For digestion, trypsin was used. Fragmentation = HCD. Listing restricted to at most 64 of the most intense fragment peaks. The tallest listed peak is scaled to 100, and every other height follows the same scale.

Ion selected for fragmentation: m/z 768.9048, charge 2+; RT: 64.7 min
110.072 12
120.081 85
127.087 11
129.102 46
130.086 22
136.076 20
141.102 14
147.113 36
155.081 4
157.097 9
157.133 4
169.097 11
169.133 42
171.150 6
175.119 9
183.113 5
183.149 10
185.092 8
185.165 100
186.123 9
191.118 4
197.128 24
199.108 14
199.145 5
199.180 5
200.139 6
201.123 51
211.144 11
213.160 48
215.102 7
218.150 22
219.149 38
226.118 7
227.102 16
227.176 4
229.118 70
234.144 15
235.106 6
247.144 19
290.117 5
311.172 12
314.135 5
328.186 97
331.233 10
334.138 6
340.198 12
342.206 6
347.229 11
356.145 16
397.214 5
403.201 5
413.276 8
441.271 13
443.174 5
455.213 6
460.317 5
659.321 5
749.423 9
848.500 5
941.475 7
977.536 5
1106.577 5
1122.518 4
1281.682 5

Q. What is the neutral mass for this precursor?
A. The expression (m/z − 1.00728) × 2 evaluates to 1535.795 Da.

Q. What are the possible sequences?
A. VFSPEEVSAMILSK
P(correct): 99%
Next best: n/a

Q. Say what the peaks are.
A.
imm F	120.081
y1-H2O	129.102
y1-NH3	130.086
y1	147.113
a2	219.149
y2	234.144
b2	247.144
internal SAM	290.117
internal SPE	314.135
y3	347.229
internal PEE	356.145
internal SAMI	403.201
internal SPEE	443.174
internal PEEV	455.213
y4	460.317
y7	749.423
y9	977.536
y10	1106.577

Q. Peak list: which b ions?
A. b2.

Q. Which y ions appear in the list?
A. y1, y2, y3, y4, y7, y9 and y10.